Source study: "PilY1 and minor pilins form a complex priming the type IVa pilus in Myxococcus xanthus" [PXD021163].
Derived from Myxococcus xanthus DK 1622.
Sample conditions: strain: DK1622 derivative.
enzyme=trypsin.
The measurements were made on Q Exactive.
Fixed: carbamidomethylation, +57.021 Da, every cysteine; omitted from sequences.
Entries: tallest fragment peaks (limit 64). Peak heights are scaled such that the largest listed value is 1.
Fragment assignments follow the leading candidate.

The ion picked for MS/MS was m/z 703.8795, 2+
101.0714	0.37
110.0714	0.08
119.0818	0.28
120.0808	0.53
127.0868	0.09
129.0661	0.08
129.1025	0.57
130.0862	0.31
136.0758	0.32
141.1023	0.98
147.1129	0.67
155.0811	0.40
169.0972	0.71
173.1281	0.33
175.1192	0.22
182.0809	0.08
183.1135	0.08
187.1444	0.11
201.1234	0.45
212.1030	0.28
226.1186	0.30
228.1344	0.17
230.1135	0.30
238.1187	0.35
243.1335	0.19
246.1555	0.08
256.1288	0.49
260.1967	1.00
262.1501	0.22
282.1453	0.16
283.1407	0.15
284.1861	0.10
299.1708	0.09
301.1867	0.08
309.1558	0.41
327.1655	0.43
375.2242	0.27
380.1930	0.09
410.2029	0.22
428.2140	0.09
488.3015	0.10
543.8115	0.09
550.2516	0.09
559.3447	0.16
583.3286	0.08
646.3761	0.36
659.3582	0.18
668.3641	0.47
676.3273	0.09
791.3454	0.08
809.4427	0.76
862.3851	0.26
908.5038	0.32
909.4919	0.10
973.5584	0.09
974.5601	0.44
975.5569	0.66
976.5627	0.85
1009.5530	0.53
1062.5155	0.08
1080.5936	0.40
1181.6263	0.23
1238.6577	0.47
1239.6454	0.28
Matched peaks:
y1 +K 147.1129
y2 +L 260.1967
y3 +D 375.2242
y4 +L 488.3015
y5 +A 559.3447
y6 +S 646.3761
y7 +Y 809.4427
y8 +V 908.5038
y9 +T 1009.5530
y10 +A 1080.5936
y12 +GT 1238.6577
y13^2 +P 668.3641
b2 +AP 169.0972
b3 +G 226.1186
b4 +T 327.1655
y1-18 129.1025
y1-17 130.0862
y13-18^2 659.3582
b4-18 309.1558
b5-18 380.1930
a2 141.1023
a4 299.1708
int PG-28 127.0868
int PG 155.0811
int TV-28 173.1281
int TV-18 183.1135
int TV 201.1234
int GTA-18 212.1030
int GTA 230.1135
int PGT-18 238.1187
int PGT 256.1288
int PGTAT 428.2140
immonium Y 136.0758
Sequence: APGTATVYSALDLK
Reliability: confident
Next best: none found
Elemental formula: C63H103N15O21
Precursor mass error: -0.6 ppm
Share of listed intensity explained: 66%
Backbone bonds with an ion: 13 of 13
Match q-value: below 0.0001
Source protein: Serine/threonine protein kinase (MXAN_4482, Q1D3X2)
Neutral mass: 1405.744 Da
Order not fixed by the main ion series: none